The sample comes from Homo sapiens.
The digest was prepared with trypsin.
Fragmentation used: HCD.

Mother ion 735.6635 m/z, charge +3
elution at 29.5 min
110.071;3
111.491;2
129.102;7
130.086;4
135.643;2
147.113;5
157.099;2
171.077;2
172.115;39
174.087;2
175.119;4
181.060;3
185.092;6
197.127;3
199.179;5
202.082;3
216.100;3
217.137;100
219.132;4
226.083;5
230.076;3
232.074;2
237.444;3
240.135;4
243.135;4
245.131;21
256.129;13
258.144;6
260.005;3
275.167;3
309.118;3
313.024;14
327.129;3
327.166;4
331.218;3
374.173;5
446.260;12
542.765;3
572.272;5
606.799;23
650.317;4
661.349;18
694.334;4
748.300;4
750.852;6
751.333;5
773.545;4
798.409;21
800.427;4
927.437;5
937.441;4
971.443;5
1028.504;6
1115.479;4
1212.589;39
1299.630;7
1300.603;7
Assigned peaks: imm(H) 110.071, y1-H2O 129.102, y1-NH3 130.086, y1 147.113, internal SP-CO 157.099, internal NS-CO 174.087, internal SP 185.092, internal NS 202.082, internal NT 216.100, a2 217.137, internal DN 230.076, internal LE 243.135, b2 245.131, y2-H2O 258.144, b3 374.173, y4 446.260, y11++ 606.799, y12++ 650.317, y6 661.349, y14++ 750.852, y7 798.409, y8 927.437, y18-H2O++ 971.443, y9 1028.504, y11 1212.589, y12 1299.630
ID: MLENTDNSSPSTEHSQGLEK via the M+1 peak
How sure: good
Modified residues: none; Matched intensity: 66%; Cleavages seen: 11 of 19; Protein match: Zinc finger CCCH-type antiviral protein 1-like (ZC3HAV1L, Q96H79); Protein's organism: Homo sapiens; Neutral mass: 2203.969 Da (M+1 peak)